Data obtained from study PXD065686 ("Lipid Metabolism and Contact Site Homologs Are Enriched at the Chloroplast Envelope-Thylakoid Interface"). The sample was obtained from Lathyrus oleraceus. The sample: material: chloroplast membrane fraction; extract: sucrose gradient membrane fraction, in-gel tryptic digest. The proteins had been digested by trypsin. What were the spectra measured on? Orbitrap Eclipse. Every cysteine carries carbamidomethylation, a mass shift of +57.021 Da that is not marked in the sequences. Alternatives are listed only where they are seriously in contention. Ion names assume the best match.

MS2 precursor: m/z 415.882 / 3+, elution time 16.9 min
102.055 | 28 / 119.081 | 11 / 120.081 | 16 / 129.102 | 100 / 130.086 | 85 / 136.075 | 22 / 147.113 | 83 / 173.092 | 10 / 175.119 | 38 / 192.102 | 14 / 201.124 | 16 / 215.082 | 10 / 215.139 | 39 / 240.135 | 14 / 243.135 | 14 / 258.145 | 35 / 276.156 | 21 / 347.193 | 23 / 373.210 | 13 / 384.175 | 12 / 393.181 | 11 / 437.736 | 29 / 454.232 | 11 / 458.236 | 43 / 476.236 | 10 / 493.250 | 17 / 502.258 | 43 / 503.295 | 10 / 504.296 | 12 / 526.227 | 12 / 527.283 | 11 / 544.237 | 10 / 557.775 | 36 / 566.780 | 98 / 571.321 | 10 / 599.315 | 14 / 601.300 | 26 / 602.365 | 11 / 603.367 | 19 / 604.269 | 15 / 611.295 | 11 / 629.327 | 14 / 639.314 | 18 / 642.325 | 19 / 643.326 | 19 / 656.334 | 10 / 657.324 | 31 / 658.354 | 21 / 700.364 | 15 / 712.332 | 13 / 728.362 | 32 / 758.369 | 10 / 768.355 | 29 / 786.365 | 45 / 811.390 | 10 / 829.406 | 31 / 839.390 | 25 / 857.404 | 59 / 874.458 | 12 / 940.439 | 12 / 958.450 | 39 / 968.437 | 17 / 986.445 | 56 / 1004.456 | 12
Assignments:
m/z 147.11: y1
m/z 276.16: y2
m/z 347.19: y3
m/z 476.24: y4
m/z 874.46: y7
m/z 437.74: y7++
m/z 502.26: y8++
m/z 566.78: y9++
m/z 243.14: b2
m/z 657.32: b5
m/z 129.10: y1-H2O
m/z 130.09: y1-NH3
m/z 258.15: y2-H2O
m/z 493.25: y8-H2O++
m/z 557.78: y9-H2O++
m/z 639.31: b5-H2O
m/z 215.14: a2
m/z 629.33: a5
m/z 544.24: EEER internal
m/z 102.06: immonium E
Matches:
#1 IEEERIEAEK (confidence 99%)
Modifications: none
Elemental formula: C52H88N14O21
Calculated mass: 1244.6248 Da
Intensity explained: 46%
Cleavages seen: 8 of 9
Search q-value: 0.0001
Protein match: Large ribosomal subunit protein bL9c (RPL9, P11894)
Taxon: Pisum sativum
Residues the ladder does not order: E4-R5